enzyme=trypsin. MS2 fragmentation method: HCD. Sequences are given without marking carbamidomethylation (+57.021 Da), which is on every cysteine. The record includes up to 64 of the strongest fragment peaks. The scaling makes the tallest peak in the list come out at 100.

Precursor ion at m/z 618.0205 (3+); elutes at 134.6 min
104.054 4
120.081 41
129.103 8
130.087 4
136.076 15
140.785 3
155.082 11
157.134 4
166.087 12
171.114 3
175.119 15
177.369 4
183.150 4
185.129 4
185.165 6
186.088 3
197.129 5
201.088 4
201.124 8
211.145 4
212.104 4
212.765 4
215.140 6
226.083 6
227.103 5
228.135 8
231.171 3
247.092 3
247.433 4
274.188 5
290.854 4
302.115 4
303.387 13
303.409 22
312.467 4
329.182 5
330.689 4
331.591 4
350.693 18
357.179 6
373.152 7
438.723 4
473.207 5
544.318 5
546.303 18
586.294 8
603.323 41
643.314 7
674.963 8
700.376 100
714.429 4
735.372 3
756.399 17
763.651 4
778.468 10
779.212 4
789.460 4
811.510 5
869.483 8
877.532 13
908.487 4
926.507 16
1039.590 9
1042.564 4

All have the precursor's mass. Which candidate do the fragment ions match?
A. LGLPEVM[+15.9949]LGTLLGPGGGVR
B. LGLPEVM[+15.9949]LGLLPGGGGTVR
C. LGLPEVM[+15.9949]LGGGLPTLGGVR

B, i.e. LGLPEVM[+15.9949]LGLLPGGGGTVR. How many b and y ions match? 6 for A, 11 for B and 6 for C.

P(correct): 99%
Explained peaks:
175.12	y1
274.19	y2
546.30	y6
603.32	y7
700.38	y8
350.69	y8^2
171.11	b2
756.40	b7
869.48	b8
926.51	b9
1039.59	b10
586.29	y7-NH3
908.49	b9-H2O
155.08	internal PG
183.15	internal LP-CO
201.12	internal TV
211.15	internal LP
212.10	internal PGG
227.10	internal PE
473.21	internal PEVM[+15.9949]
643.31	internal PEVM[+15.9949]LG
104.05	M immonium